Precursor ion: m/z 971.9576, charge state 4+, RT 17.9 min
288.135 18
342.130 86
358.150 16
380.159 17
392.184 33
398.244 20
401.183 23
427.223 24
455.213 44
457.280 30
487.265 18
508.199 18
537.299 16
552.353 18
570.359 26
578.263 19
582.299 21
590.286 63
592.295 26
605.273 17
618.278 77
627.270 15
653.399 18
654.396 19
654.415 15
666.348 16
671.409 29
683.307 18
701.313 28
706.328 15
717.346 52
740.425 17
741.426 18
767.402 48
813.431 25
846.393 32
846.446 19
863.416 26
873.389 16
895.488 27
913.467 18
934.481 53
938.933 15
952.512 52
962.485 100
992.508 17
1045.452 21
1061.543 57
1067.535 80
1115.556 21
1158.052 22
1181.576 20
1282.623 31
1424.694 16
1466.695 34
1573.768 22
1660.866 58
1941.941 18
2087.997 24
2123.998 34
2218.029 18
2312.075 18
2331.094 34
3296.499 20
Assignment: KQVTLTC[+57.0215]MVTDFM[+15.9949]PEDIYVEWTNN[+0.9840]GKTELNYK
How sure: low, 55%
Alternative assignments: KQVTLTC[+57.0215]MVTDFMPEDIYVEW[+15.9949]TNN[+0.9840]GKTELNYK (very low, 30%)
The site of the modification is ambiguous.
Neutral mass: 3883.801 Da
Peak identities (top candidate):
y4	537.30
y5	666.35
y6	767.40
y7	895.49
y8	952.51
y9	1067.54
y10	1181.58
y11	1282.62
y17	2088.00
b4	457.28
b5	570.36
b6	671.41
b8	962.49
b9	1061.54
b12	1424.69
y10-H2O^2	582.30
b5-H2O	552.35
b6-H2O	653.40
b7-H2O	813.43
a8	934.48
internal PED	342.13
internal DIY	392.18
internal PEDI	455.21
internal YVEW	578.26
internal PEDIY	618.28
internal PEDIYV	717.35

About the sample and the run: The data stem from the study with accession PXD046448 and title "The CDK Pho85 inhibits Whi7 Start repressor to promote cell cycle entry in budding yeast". Source organism: Saccharomyces cerevisiae. Recorded for this sample: genotype: wild type. The peptides result from digestion with trypsin.